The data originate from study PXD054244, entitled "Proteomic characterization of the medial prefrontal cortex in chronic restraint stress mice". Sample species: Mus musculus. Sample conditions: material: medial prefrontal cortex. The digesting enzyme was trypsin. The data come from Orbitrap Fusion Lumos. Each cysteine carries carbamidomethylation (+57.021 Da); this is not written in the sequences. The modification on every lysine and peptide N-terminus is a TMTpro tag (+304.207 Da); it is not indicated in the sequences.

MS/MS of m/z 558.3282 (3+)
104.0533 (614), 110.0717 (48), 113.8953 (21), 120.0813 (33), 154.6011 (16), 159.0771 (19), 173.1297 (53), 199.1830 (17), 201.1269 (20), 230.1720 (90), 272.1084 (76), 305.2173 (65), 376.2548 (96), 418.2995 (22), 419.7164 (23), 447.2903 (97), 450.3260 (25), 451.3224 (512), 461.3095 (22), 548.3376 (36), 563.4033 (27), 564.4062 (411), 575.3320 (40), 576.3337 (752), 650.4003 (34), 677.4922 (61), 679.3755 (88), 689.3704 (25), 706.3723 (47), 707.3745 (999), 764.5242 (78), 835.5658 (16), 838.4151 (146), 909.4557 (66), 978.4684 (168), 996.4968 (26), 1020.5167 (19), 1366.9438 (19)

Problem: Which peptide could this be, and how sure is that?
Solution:
1) AAEMMASLLK | 99%

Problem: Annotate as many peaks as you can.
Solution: 104.0533 (imm. M), 159.0771 (internal-AS), 305.2173 (tag ion), 376.2548 (b1), 447.2903 (b2), 451.3224 (y1), 548.3376 (a3), 564.4062 (y2), 576.3337 (b3), 677.4922 (y3), 679.3755 (a4), 689.3704 (b4-18), 707.3745 (b4), 764.5242 (y4), 835.5658 (y5), 838.4151 (b5), 909.4557 (b6), 978.4684 (b7-18), 996.4968 (b7)

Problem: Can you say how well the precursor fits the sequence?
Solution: Since the calculated m/z is 558.3256, the error works out to +4.7 ppm.

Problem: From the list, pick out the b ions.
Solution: b1, b2, b3, b4, b5, b6 and b7.

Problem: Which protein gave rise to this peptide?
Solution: Kinesin-1 heavy chain (Kif5b, Q61768), residues 551 to 560.

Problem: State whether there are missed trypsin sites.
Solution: There are none.